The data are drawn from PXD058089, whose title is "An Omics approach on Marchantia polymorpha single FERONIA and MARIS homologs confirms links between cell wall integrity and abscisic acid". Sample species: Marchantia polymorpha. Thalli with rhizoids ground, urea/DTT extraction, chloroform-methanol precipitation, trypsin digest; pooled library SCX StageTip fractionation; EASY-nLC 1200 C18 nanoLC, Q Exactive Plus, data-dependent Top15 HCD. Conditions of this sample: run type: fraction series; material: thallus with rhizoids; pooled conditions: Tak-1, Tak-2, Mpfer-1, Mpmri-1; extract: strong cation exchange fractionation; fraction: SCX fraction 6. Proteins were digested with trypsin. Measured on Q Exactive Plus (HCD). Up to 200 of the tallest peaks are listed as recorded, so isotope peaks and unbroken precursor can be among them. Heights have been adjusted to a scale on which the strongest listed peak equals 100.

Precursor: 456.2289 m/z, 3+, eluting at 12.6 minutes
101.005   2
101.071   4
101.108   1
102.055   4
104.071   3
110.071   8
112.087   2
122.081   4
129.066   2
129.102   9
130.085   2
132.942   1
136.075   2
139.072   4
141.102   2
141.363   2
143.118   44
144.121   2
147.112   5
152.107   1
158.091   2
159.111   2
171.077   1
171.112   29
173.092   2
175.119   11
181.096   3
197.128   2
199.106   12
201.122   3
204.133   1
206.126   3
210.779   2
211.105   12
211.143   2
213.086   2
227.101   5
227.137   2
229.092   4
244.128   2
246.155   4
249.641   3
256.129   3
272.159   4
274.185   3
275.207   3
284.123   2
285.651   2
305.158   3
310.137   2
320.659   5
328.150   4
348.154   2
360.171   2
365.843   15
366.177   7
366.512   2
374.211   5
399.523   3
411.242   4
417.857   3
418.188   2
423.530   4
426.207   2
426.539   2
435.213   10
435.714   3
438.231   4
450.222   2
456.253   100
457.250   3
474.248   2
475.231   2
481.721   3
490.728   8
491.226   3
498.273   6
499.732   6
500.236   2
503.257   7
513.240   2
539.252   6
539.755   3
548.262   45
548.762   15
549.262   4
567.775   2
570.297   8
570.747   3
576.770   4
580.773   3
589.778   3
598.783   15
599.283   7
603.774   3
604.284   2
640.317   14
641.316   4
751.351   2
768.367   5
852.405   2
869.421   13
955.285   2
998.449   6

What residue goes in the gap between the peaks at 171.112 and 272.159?
It works out to 101.047, which fits threonine (T) (residue mass 101.048).

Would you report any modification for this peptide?
No modifications to list.

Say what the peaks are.
175.119 [y(1) +R], 246.155 [y(2) +A], 374.211 [y(3) +Q], 503.257 [y(4) +E], 640.317 [y(5) +H], 320.659 [y(5)(2+)], 768.367 [y(6) +Q], 869.421 [y(7) +T], 435.213 [y(7)(2+)], 998.449 [y(8) +E], 499.732 [y(8)(2+)], 548.262 [y(9)(2+) +P], 365.843 [y(9)(3+)], 598.783 [y(10)(2+) +T], 399.523 [y(10)(3+)], 171.112 [b(2) +AV], 272.159 [b(3) +T], 158.091 [y(1)-NH3], 751.351 [y(6)-NH3], 852.405 [y(7)-NH3], 426.207 [y(7)-H2O(2+)], 490.728 [y(8)-H2O(2+)], 539.252 [y(9)-H2O(2+)], 589.778 [y(10)-H2O(2+)], 143.118 [a(2)], 450.222 [p-H2O(3+)], 181.096 [internal TP-H2O], 199.106 [internal TP], 201.122 [internal VT], 227.101 [internal PE], 310.137 [internal TPE-H2O], 328.150 [internal TPE], 101.071 [Q immonium], 102.055 [E immonium], 110.071 [H immonium], 112.087 [R-NH3 immonium], 144.121 [a(2) isotope], 366.177 [y(9)(3+) isotope], 366.512 [y(9)(3+) 2nd isotope], 435.714 [y(7)(2+) isotope], 491.226 [y(8)-H2O(2+) isotope], 500.236 [y(8)(2+) isotope], 539.755 [y(9)-H2O(2+) isotope], 548.762 [y(9)(2+) isotope], 549.262 [y(9)(2+) 2nd isotope], 599.283 [y(10)(2+) isotope], 641.316 [y(5) isotope]

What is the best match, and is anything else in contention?
AVTPETQHEQAR (near certain, 99%)